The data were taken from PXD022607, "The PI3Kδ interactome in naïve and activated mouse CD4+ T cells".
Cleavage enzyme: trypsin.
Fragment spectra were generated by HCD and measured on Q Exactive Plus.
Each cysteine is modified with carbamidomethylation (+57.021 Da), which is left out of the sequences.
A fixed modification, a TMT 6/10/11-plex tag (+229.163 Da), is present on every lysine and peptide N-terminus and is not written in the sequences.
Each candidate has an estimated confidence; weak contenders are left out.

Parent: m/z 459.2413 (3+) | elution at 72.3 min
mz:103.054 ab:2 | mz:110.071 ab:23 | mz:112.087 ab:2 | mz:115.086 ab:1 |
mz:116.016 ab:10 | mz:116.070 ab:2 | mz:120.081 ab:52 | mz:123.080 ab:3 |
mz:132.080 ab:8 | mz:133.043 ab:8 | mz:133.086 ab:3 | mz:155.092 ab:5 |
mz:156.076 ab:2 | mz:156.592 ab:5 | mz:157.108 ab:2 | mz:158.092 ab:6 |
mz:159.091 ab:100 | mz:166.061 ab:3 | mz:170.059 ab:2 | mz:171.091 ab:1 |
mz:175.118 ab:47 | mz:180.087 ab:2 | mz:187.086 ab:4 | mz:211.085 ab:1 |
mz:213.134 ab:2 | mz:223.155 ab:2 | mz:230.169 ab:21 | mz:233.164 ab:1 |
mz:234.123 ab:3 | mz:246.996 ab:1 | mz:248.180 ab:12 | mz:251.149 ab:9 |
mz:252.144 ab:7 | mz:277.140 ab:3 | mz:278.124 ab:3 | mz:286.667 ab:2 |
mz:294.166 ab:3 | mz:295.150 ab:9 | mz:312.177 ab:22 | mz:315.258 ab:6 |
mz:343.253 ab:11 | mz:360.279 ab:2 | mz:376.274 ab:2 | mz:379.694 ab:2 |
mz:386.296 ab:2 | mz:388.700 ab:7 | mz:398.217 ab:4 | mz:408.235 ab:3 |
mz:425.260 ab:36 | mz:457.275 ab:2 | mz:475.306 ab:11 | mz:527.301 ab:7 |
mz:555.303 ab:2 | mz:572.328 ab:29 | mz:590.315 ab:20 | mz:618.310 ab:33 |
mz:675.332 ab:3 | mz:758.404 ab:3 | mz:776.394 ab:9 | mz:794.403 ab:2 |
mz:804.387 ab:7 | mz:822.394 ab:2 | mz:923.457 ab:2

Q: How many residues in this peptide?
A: 8 residues long.

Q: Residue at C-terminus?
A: That is arginine (R).

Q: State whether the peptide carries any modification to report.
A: No.

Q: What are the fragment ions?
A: 159.091 is imm(W) | 120.081 is imm(F) | 175.118 is y1 | 425.260 is y3 | 618.310 is b3 | 572.328 is y4 | 110.071 is imm(H) | 312.177 is y2 | 230.169 is whole tag | 590.315 is a3 | 343.253 is b1 | 776.394 is a4 | 295.150 is y2-NH3 | 251.149 is internal-LH | 133.043 is imm(C(cam)) | 804.387 is b4 | 315.258 is a1 | 158.092 is y1-NH3 | 156.592 is y2++ | 398.217 is internal-FLH | 408.235 is y3-NH3 | 294.166 is y2-H2O | 758.404 is y5 | 112.087 is imm(R-NH3) | 286.667 is y4++ | 213.134 is y3++ | 555.303 is y4-NH3 | 157.108 is y1-H2O | 223.155 is internal-LH-CO

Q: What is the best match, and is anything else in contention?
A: IDCWFLHR [99%]